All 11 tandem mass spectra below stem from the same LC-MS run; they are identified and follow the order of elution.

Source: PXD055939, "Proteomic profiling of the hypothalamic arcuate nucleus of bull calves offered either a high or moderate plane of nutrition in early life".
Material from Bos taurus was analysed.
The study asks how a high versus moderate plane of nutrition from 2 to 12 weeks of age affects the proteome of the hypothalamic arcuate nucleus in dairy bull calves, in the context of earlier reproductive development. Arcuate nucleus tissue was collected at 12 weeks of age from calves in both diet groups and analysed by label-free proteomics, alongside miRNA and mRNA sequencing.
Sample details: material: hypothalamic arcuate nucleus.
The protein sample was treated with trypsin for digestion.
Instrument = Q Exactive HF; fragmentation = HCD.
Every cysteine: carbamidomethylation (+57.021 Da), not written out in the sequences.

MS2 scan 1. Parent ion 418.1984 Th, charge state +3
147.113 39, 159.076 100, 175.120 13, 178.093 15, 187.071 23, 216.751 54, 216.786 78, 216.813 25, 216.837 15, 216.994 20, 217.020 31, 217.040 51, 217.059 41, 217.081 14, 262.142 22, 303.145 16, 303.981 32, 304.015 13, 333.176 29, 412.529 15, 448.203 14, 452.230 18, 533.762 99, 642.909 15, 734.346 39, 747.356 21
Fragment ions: 147.113 -> y1, 262.142 -> y2, 333.176 -> y3, 448.203 -> y4, 747.356 -> y7, 452.230 -> y8^2, 533.762 -> y9^2, 187.071 -> b2, 159.076 -> a2, 217.081 -> internal-TD
Best match: DAYRPTTDADK
Confidence in the match: firm

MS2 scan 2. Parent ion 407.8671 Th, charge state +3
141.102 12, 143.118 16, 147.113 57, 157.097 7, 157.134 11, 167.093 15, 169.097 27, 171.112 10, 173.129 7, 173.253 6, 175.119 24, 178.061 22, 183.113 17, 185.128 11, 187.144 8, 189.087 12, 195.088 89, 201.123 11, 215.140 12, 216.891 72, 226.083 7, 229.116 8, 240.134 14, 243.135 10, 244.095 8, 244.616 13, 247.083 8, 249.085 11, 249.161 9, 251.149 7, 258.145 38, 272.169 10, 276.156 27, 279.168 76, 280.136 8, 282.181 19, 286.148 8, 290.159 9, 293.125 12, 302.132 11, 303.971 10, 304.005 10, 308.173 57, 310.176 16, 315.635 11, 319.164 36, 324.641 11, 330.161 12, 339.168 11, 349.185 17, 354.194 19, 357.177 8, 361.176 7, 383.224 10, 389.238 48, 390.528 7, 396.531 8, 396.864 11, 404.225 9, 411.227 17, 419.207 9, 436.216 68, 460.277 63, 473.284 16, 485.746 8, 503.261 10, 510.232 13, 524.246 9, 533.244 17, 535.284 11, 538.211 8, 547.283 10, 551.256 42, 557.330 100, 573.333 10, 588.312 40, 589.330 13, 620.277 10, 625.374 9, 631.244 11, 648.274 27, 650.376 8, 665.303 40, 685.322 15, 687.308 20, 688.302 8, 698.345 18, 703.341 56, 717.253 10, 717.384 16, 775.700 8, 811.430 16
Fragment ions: 175.119 -> y1, 349.185 -> y3, 436.216 -> y4, 535.284 -> y5, 698.345 -> y6, 811.430 -> y7, 503.261 -> y9^2, 524.246 -> b5, 687.308 -> b6, 189.087 -> a2
Best match: SEGHLYVSSSR
Confidence in the match: good
Further peaks fit a co-eluting peptide: GHLENNPALEK [z=3] - 147.113 -> y1, 195.088 -> b2, 276.156 -> y2, 308.173 -> b3, 389.238 -> y3, 460.277 -> y4, 551.256 -> b5, 557.330 -> y5, 665.303 -> b6

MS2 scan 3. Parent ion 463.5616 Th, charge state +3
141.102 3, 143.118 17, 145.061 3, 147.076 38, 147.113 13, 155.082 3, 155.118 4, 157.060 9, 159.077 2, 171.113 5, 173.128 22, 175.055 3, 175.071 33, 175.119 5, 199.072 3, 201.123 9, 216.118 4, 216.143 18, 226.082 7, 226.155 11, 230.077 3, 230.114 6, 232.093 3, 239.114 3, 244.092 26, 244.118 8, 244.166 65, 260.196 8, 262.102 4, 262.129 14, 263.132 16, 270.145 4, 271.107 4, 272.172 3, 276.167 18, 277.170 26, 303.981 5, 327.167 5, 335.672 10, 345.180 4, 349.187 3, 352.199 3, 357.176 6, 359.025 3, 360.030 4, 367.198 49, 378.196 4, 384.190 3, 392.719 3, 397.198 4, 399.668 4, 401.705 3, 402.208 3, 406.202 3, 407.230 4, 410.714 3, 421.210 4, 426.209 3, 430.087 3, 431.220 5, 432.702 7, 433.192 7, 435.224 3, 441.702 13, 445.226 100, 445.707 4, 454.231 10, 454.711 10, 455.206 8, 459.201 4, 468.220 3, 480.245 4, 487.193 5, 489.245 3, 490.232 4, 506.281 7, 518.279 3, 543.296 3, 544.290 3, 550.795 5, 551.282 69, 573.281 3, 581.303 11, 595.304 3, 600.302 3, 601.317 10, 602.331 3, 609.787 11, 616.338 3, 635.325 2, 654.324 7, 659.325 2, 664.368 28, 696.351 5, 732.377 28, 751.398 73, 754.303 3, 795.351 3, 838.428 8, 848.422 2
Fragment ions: 175.119 -> y1, 272.172 -> y2, 506.281 -> y4, 635.325 -> y5, 732.377 -> y6, 435.224 -> y7^2, 609.787 -> y10^2, 659.325 -> y11^2, 171.113 -> b2, 433.192 -> b8-H2O^2, 143.118 -> a2
Best match: AVDSFHPEPHPR
Confidence in the match: good

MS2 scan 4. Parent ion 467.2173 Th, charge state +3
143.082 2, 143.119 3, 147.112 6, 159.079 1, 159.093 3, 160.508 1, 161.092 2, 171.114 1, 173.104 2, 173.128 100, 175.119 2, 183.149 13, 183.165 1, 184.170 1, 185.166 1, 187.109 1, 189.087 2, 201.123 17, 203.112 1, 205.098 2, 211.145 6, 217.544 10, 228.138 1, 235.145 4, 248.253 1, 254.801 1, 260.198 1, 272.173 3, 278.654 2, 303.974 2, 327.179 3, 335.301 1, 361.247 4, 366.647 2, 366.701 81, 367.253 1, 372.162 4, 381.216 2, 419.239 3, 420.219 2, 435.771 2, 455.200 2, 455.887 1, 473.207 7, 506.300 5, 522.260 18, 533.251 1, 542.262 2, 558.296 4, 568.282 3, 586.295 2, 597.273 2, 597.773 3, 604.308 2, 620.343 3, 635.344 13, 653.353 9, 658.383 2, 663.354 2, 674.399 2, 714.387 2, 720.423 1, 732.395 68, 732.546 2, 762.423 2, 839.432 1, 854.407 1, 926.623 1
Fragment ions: 175.119 -> y1, 272.173 -> y2, 419.239 -> y3, 278.654 -> y4^2, 653.353 -> y5, 327.179 -> y5^2, 839.432 -> y6, 420.219 -> y6^2, 542.262 -> y8^2, 189.087 -> b2, 533.251 -> y8-H2O^2, 597.273 -> y9-H2O^2, 597.773 -> y9-NH3^2, 161.092 -> a2, 159.093 -> W immonium
Best match: STQEDWPHFPR
Confidence in the match: good

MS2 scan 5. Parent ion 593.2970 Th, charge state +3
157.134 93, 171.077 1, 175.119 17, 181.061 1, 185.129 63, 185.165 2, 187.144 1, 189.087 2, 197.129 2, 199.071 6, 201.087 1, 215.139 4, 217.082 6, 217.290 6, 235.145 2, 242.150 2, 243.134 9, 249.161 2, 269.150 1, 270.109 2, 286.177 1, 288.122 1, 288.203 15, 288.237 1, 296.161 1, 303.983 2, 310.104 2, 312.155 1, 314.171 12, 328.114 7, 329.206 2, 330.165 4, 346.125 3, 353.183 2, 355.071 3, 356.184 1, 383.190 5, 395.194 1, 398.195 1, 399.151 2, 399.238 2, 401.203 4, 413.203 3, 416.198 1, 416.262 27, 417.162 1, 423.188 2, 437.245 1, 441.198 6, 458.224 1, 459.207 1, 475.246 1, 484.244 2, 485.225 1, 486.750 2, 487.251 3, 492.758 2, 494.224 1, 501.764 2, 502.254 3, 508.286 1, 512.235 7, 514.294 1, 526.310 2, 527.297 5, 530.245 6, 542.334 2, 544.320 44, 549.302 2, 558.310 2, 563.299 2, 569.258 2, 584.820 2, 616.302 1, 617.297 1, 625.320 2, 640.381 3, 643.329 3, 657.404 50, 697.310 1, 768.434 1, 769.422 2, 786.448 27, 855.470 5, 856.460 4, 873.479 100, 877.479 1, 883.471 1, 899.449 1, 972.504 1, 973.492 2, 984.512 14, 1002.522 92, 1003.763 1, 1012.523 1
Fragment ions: 175.119 -> y1, 288.203 -> y2, 416.262 -> y3, 544.320 -> y4, 657.404 -> y5, 329.206 -> y5^2, 243.134 -> b2, 399.238 -> y3-NH3, 526.310 -> y4-H2O, 527.297 -> y4-NH3, 640.381 -> y5-NH3, 215.139 -> a2
Best match: ELCFDDELVLQQLR
Confidence in the match: good

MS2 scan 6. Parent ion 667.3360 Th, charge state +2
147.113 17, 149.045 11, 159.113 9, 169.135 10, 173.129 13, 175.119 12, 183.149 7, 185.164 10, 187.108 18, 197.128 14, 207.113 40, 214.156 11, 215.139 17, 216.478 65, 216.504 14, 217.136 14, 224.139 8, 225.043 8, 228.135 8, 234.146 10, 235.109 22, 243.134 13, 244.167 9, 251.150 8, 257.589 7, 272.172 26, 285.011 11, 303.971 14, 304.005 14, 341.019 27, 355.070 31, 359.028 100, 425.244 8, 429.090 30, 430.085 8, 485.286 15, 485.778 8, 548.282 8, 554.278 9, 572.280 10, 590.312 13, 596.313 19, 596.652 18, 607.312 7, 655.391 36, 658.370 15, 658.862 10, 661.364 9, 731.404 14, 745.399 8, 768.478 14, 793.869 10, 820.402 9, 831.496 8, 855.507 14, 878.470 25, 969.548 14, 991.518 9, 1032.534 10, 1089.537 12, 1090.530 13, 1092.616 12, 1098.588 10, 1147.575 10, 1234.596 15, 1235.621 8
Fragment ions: 147.113 -> y1, 234.146 -> y2, 548.282 -> y4, 661.364 -> y5, 1032.534 -> y8, 1147.575 -> y9, 1234.596 -> y10, 187.108 -> b2, 159.113 -> a2
Best match: VSDEELLQWSK
Confidence in the match: good
Further peaks fit a co-eluting peptide: SFENSLGINVPR [z=2] - 175.119 -> y1, 235.109 -> b2, 272.172 -> y2, 485.286 -> y4, 655.391 -> y6, 768.478 -> y7, 855.507 -> y8, 969.548 -> y9, 1098.588 -> y10

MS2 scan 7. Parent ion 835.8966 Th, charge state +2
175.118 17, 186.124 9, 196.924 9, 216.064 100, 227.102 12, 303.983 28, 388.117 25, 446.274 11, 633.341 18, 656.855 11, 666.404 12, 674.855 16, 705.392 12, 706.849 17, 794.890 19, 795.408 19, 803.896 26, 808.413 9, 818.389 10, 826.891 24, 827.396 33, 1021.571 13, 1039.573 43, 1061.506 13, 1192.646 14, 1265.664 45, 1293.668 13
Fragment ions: 175.118 -> y1, 666.404 -> y5, 1039.573 -> y8, 1265.664 -> y10, 633.341 -> y10^2, 706.849 -> y11^2, 1021.571 -> y8-H2O, 674.855 -> y11-CH4SO^2, 388.117 -> b3-H2O, 803.896 -> prec-CH4SO^2, 826.891 -> prec-H2O^2, 827.396 -> prec-NH3^2, 227.102 -> internal-PE
Best match: EEM[+15.9949]PEPFEHLLQR
Confidence in the match: good

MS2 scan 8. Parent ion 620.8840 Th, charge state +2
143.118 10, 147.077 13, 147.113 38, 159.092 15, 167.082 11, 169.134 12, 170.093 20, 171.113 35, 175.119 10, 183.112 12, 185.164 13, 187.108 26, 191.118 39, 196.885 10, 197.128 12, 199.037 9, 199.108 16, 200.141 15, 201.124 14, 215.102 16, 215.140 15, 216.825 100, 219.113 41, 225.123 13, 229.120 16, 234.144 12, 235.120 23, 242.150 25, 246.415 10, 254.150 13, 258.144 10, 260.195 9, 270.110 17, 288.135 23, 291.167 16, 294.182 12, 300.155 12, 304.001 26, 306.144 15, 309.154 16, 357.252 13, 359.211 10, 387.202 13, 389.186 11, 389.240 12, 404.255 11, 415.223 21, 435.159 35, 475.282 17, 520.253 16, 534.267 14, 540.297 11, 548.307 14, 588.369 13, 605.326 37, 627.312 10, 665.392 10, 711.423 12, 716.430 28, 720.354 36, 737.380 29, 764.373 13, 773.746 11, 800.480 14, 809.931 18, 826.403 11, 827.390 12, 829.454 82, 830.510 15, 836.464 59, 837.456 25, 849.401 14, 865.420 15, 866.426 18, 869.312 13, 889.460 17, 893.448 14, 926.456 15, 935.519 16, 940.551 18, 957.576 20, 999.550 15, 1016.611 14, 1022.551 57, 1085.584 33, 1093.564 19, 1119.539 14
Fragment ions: 147.113 -> y1, 260.195 -> y2, 475.282 -> y4, 588.369 -> y5, 716.430 -> y6, 957.576 -> y8, 171.113 -> b2, 940.551 -> y8-NH3, 143.118 -> a2
Best match: VALQLQLNTIK
Confidence in the match: good
Further peaks fit a co-eluting peptide: FASVVNSFIEK [z=2] - 219.113 -> b2, 306.144 -> b3, 389.240 -> y3, 737.380 -> y6, 935.519 -> y8, 1022.551 -> y9

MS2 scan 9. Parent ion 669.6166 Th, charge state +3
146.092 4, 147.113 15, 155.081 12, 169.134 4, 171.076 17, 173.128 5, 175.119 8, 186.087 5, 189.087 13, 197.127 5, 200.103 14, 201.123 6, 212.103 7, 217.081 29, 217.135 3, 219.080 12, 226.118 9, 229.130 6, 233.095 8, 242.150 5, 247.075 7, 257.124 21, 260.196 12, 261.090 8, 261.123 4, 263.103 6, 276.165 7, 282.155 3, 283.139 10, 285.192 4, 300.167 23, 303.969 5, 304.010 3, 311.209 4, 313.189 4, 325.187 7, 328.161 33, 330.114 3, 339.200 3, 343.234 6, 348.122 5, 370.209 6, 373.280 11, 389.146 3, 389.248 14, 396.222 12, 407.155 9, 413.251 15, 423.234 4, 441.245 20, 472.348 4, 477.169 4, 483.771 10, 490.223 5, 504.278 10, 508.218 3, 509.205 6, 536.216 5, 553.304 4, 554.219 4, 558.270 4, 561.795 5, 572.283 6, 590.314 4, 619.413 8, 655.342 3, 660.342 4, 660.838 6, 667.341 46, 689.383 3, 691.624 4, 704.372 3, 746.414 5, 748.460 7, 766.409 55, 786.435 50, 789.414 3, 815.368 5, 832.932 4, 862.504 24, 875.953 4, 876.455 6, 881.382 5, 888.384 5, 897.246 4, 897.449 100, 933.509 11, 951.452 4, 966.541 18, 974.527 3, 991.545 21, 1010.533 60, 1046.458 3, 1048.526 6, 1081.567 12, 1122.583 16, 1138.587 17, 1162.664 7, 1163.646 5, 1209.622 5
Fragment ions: 175.119 -> y1, 558.270 -> y6, 888.384 -> y10, 1046.458 -> y12, 815.368 -> y17^2, 247.075 -> b2, 219.080 -> a2
Best match: DMMDAFIHSAGADSGDGGPR
Confidence in the match: good
Further peaks fit a co-eluting peptide: GAAGALMVYDITR [z=2] - 200.103 -> b3, 257.124 -> b4, 276.165 -> y2, 328.161 -> b5, 441.245 -> b6, 504.278 -> y4, 667.341 -> y5, 766.409 -> y6, 897.449 -> y7, 1010.533 -> y8, 1081.567 -> y9

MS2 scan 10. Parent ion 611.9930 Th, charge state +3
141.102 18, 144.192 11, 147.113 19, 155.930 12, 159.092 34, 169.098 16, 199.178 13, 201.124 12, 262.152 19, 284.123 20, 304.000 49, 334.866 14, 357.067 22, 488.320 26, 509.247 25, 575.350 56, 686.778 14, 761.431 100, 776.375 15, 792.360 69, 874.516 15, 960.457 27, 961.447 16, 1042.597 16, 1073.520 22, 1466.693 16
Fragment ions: 262.152 -> y2, 488.320 -> y4, 575.350 -> y5, 761.431 -> y6, 874.516 -> y7, 1042.597 -> y9, 509.247 -> b5, 792.360 -> b8, 960.457 -> b10, 141.102 -> internal-PA-CO, 169.098 -> internal-PA, 201.124 -> internal-SL, 284.123 -> internal-PAD, 159.092 -> W immonium
Best match: AVHSNPADPALWSLLSR
Confidence in the match: good

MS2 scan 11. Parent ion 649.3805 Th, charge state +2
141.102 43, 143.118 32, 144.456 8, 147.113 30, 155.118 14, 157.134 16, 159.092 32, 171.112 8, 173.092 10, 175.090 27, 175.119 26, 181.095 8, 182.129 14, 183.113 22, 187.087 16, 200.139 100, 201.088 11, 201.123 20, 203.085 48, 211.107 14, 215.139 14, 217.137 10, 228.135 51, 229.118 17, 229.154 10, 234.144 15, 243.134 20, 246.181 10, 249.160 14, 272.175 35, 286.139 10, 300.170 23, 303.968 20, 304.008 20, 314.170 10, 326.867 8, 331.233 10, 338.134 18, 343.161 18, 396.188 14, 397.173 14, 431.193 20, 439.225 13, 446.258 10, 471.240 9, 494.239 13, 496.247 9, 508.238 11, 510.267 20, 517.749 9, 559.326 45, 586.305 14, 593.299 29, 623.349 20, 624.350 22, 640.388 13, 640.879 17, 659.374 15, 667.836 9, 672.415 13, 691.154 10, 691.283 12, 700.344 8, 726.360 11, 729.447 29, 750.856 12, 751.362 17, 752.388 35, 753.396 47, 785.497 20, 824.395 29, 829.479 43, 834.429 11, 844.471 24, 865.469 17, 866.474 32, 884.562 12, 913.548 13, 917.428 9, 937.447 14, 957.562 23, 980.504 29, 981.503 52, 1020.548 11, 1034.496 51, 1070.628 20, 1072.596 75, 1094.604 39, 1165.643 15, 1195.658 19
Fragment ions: 147.113 -> y1, 331.233 -> y3, 559.326 -> y5, 672.415 -> y6, 785.497 -> y7, 884.562 -> y8, 1070.628 -> y10, 228.135 -> b2, 201.123 -> y2-NH3, 211.107 -> b2-NH3, 396.188 -> b4-H2O, 397.173 -> b4-NH3, 496.247 -> b5-NH3, 200.139 -> a2, 286.139 -> internal-VAD
Best match: QVADVILPMLAK
Confidence in the match: firm
Further peaks fit a co-eluting peptide: MALDIEIATYR [z=2] - 175.119 -> y1, 203.085 -> b2, 431.193 -> b4, 510.267 -> y4, 623.349 -> y5, 752.388 -> y6, 980.504 -> y8